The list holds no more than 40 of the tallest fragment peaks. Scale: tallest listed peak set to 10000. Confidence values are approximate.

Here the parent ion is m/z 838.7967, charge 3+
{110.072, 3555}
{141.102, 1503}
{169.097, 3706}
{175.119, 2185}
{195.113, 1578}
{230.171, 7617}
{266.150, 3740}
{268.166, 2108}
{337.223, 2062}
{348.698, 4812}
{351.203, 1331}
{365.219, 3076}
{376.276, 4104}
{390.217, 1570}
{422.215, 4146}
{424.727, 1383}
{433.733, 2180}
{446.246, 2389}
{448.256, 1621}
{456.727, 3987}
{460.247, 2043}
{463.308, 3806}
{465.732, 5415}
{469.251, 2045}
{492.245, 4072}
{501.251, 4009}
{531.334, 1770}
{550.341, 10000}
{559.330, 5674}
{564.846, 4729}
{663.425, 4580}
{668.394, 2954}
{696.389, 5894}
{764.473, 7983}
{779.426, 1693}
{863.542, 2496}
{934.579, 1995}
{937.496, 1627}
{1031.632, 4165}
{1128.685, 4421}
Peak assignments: 376.276 is y1; 463.308 is y2; 550.341 is y3; 663.425 is y4; 764.473 is y5; 863.542 is y6; 934.579 is y7; 1031.632 is y8; 1128.685 is y9; 564.846 is y9(2+); 446.246 is b2; 559.330 is b3; 696.389 is b4; 348.698 is b4(2+); 422.215 is b5(2+); 465.732 is b6(2+); 501.251 is b7(2+); 779.426 is b5-CH4SO; 456.727 is b6-H2O(2+); 937.496 is b7-CH4SO; 492.245 is b7-H2O(2+); 531.334 is a3; 668.394 is a4; 141.102 is internal-AP-CO; 169.097 is internal-AP; 195.113 is internal-PP; 266.150 is internal-APP; 268.166 is internal-PAV; 365.219 is internal-PPAV; 110.072 is immonium H; 230.171 is tag ion
Call: (+229.16)-ESLHM(+15.99)SALNSAPPAVTISSK(+229.16)
Certainty: 99%
Modified residues: a TMT 6/10/11-plex tag on the N-terminus, oxidation on M5 and a TMT 6/10/11-plex tag on K20
Chemical formula: C103[13C]8H186N26[15N]2O35S
Error: +4.7 ppm
Share of listed intensity explained: 88%
Bond coverage: 15 of 19
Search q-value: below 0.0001
From protein: Myopalladin (Mypn, Q5DTJ9)
Residues: 684-703

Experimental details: Organism: Mus musculus. Peptides were produced with trypsin as the protease. The instrument used was Q Exactive HF.